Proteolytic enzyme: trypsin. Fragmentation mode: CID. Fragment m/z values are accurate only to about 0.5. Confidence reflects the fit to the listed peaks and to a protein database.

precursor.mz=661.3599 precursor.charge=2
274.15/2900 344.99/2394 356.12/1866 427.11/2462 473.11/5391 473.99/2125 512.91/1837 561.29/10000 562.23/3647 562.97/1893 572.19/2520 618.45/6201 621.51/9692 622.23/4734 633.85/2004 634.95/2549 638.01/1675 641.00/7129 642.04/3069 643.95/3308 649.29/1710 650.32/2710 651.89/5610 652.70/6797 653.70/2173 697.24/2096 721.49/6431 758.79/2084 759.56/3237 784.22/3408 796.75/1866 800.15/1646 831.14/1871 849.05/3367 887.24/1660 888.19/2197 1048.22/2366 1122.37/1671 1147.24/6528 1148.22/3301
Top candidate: SIYASDLVQAVR
Estimated confidence: 0.99
Chemical formula: C58H96N16O19
Monoisotopic mass: 1320.7038 Da
Matched intensity: 37%
Cleavages seen: 8 of 11
Cleavage: one end was not made by the enzyme
Order taken from the database: S1-I2, Y3-A4, D6-L7
Peak annotations: 274.15 is y2 +VR, 344.99 is y3 +A, 473.11 is y4 +Q, 572.19 is y5 +V, 800.15 is y7 +DL, 887.24 is y8 +S, 561.29 is y10(2+) +YA, 849.05 is b8, 1048.22 is b10 +QA, 1147.24 is b11 +V, 831.14 is b8-18, 651.89 is parent-18(2+), 473.99 is y4 M+1, 1148.22 is b11 M+1